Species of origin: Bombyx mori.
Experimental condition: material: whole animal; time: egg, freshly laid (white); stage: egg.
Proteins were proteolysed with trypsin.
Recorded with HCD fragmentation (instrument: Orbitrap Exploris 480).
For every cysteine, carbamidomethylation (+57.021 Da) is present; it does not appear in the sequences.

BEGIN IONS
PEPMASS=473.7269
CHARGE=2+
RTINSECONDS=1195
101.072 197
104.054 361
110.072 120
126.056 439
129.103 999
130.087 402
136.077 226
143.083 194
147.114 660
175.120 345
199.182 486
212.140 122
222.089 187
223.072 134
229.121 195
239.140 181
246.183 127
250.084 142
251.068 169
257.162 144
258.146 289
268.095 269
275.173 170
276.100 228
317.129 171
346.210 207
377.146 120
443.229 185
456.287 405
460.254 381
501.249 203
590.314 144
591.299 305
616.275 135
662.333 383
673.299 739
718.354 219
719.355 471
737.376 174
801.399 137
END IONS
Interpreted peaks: 101.072: immonium Q; 104.054: immonium M; 129.103: y1-H2O; 130.087: y1-NH3; 143.083: a1; 147.114: y1; 257.162: y2-H2O; 258.146: y2-NH3; 268.095: b2-NH3; 275.173: y2; 317.129: int(NAM); 346.210: y3; 443.229: y4-NH3; 460.254: y4; 591.299: y5; 662.333: y6
Candidate: (ac)-QNAMNAQK
Assignment confidence: 85%
Other candidates: none of these (15%)
PTMs: acetylation on the N-terminus
Chemical formula: C37H63N13O14S
Precursor mass error: +5.7 ppm
Bonds covered: 6 of 7
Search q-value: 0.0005
Observed mass: 945.439 Da
Residues the ladder does not order: Q1-N2